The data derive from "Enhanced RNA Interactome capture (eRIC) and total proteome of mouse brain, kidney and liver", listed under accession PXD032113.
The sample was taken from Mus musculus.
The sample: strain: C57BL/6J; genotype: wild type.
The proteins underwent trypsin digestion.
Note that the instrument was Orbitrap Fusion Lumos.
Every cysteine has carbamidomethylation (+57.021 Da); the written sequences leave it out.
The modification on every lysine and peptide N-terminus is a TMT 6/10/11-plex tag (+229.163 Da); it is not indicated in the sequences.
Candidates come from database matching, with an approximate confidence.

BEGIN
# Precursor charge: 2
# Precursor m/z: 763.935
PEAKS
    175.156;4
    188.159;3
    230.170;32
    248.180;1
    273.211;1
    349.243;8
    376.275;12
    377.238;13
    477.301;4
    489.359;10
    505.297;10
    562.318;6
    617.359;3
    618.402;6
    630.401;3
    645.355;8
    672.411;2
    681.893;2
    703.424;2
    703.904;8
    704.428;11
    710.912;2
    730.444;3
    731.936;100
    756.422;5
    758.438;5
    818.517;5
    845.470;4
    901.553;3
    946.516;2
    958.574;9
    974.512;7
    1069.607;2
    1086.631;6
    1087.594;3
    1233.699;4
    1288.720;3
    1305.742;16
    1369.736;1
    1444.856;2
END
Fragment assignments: 230.170 tag ion; 349.243 a1+; 376.275 y1+; 377.238 b1+; 477.301 a2+; 489.359 y2+; 505.297 b2+; 562.318 b3+; 618.402 y3+; 645.355 b4-CH4SO+; 731.936 p-CH4SO++; 758.438 b5-CH4SO+; 818.517 y5+; 845.470 b6-CH4SO+; 901.553 y6-CH4SO+; 958.574 y7-CH4SO+; 974.512 b7-CH4SO+; 1086.631 y8-CH4SO+; 1087.594 b8-CH4SO+
Possible identities:
#1 FQGM[+15.9949]ISELK (0.99)
PTMs: oxidation on M4; Elemental formula: C63[13C]8H117N13[15N]2O19S; Matched intensity: 76%; Bond coverage: 7 of 8; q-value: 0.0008; From protein: Collagen alpha-1(XVIII) chain (Col18a1, P39061); Measured neutral mass: 1525.855 Da; Order not shown by the fragments: I5-S6